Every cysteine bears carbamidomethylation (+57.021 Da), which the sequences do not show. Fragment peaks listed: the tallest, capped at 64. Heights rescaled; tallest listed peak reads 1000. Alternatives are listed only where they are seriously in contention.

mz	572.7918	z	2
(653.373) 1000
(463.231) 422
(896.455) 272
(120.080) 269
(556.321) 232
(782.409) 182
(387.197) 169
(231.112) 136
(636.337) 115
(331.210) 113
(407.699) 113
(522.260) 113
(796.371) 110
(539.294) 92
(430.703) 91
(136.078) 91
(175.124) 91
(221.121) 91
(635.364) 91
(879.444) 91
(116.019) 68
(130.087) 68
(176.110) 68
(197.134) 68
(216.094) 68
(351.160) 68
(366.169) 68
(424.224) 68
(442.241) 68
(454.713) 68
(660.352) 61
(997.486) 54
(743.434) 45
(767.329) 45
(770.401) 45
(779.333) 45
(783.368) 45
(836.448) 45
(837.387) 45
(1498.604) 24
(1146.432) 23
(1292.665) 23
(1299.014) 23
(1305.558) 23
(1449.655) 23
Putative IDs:
* FTNEPPQGVR (99%)
Elemental formula: C50H77N15O16
Calculated mass: 1143.5673 Da
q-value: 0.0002
Measured neutral mass: 1143.569 Da
Stretches of unproven order: P6-Q7, G8-R10
Peak annotations: 120.080 is imm(F), 231.112 is b2-H2O, 331.210 is y3, 442.241 is y4-NH3, 539.294 is y5-NH3, 556.321 is y5, 636.337 is y6-NH3, 653.373 is y6, 782.409 is y7, 796.371 is b7-H2O, 879.444 is y8-NH3, 896.455 is y8, 997.486 is y9

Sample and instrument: Derived from Oryctolagus cuniculus cuniculus. The sample: strain: paternal line R; material: spermatozoa. The digesting enzyme was trypsin. The mass spectrometer was TripleTOF 5600.